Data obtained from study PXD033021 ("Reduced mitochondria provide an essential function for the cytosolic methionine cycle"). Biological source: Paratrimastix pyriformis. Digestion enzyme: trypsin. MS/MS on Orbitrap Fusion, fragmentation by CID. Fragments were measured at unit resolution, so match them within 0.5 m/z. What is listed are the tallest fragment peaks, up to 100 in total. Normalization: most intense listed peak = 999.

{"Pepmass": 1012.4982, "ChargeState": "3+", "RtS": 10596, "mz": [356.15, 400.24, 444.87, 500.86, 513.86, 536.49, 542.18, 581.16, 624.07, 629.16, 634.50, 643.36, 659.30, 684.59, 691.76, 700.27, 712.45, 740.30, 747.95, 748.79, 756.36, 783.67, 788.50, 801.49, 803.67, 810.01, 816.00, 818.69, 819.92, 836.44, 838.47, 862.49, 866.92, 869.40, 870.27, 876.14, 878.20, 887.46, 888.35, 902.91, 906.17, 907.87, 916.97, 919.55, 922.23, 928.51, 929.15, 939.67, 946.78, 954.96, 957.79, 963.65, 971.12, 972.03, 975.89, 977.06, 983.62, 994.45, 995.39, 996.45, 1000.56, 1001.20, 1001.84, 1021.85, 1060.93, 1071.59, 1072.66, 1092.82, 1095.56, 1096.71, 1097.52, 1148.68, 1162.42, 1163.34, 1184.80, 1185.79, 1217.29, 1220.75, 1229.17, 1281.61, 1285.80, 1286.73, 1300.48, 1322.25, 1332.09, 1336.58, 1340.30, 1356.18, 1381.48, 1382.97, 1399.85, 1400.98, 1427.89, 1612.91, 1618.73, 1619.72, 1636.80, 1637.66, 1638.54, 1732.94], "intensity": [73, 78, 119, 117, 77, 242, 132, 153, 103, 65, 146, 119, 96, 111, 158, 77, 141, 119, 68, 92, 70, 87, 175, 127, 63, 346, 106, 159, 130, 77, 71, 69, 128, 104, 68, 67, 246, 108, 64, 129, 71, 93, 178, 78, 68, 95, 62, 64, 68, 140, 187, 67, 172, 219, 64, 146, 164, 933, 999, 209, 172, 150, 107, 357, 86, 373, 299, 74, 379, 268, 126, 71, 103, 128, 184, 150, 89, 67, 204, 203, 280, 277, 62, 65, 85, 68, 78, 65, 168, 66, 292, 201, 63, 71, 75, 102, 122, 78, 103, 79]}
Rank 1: (+229.16)-NWEEVLALTNPEEWTPNAMYAATR
Reliability: 99%
Modifications: a TMT 6/10/11-plex tag on the N-terminus | Precursor mass error: +1.0 ppm | Backbone bonds with an ion: 13 of 23
Interpreted peaks: 400.24 is y4-H2O; 581.16 is y5; 659.30 is b3; 712.45 is y6; 788.50 is b4; 810.01 is y14-H2O++; 876.14 is y15++; 878.20 is b13++; 887.46 is b5; 888.35 is b5 isotope; 971.12 is b14++; 994.45 is y9; 1000.56 is b6; 1021.85 is b15++; 1071.59 is b7; 1072.66 is b7 isotope; 1095.56 is y10; 1096.71 is y10 isotope; 1184.80 is b8; 1185.79 is b8 isotope; 1281.61 is y11; 1285.80 is b9; 1286.73 is b9 isotope; 1399.85 is b10; 1400.98 is b10 isotope; 1618.73 is y14-H2O; 1636.80 is y14; 1637.66 is y14 isotope